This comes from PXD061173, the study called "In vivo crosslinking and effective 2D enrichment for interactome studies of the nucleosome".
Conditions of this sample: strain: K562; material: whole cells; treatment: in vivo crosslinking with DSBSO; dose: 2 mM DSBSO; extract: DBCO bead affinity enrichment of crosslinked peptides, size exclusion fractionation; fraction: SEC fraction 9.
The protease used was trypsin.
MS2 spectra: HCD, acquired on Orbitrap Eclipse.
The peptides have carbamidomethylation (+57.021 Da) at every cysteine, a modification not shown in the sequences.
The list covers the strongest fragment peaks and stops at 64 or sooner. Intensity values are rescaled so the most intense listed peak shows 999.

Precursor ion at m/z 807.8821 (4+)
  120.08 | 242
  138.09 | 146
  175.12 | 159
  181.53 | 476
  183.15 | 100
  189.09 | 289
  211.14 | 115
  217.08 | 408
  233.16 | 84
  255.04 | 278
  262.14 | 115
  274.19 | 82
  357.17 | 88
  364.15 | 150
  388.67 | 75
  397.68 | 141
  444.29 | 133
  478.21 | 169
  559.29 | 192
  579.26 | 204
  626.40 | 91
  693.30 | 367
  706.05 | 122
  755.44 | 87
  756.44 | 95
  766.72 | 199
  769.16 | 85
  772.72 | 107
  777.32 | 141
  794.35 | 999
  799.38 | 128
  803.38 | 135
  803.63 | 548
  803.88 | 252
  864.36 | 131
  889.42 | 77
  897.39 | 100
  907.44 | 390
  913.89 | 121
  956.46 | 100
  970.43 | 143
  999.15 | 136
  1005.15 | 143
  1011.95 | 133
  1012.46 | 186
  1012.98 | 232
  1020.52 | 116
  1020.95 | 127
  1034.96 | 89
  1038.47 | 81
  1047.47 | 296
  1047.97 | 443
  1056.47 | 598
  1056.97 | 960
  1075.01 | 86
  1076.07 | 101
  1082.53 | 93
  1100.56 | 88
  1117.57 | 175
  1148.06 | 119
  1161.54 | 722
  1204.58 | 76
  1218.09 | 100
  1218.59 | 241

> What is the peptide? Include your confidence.
SEFLNFFYNHCMHVLTAPLLTNTSEDK (0.99)

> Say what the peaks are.
ion	m/z
immonium F	120.08
PL-CO internal	183.15
a2	189.09
PL internal	211.14
b2	217.08
y2	262.14
b3	364.15
y7-H2O 2+	388.67
y7 2+	397.68
y4	478.21
y10 2+	559.29
y5	579.26
y6	693.30
y7-NH3	777.32
y7	794.35
precursor-H2O 4+	803.38
precursor-NH3 4+	803.63
precursor-NH3 4+ M+1	803.88
b13 2+	864.36
y8-H2O	889.42
y8	907.44
b14 2+	913.89
y17-H2O 2+	956.46
b15 2+	970.43
b16-H2O 2+	1011.95
b16-H2O 2+ M+1	1012.46
y9	1020.52
b16 2+	1020.95
b17-H2O 2+	1047.47
b17-NH3 2+	1047.97
b17 2+	1056.47
b17 2+ M+1	1056.97
y10-NH3	1100.56
y10	1117.57
b19 2+	1161.54
b20 2+	1218.09
b20 2+ M+1	1218.59